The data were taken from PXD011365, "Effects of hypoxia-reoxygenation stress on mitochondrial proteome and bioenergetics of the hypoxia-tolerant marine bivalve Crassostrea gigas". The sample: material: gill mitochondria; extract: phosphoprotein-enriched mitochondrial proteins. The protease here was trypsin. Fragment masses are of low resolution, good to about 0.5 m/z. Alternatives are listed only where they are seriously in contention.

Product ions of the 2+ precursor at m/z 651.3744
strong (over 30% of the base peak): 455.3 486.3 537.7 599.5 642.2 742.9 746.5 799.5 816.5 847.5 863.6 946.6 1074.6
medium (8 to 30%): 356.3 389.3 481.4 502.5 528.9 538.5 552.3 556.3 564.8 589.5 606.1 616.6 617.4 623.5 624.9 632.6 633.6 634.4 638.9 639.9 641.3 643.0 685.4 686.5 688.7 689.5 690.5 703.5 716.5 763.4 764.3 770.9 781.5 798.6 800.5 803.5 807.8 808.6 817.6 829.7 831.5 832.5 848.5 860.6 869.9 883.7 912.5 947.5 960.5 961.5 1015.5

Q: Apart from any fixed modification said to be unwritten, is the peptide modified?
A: No, none.

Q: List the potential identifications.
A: NLQVTFLPLEK 0.99

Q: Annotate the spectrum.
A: 356.3 (b3+), 389.3 (y3+), 455.3 (b4+), 486.3 (y4+), 556.3 (b5+), 599.5 (y5+), 642.2 (p-H2O++), 685.4 (b6-H2O+), 703.5 (b6+), 746.5 (y6+), 798.6 (b7-H2O+), 799.5 (b7-NH3+), 800.5 (b7-NH3+ M+1), 816.5 (b7+), 817.6 (b7+ M+1), 847.5 (y7+), 848.5 (y7+ M+1), 946.6 (y8+), 947.5 (y8+ M+1), 1074.6 (y9+)

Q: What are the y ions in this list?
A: y3, y4, y5, y6, y7, y8 and y9.

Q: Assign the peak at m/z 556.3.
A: m/z 556.3 is labelled b5+, which refers to the first 5 residues (NLQVT), charge 1+.

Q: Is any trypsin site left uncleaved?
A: Count: 0.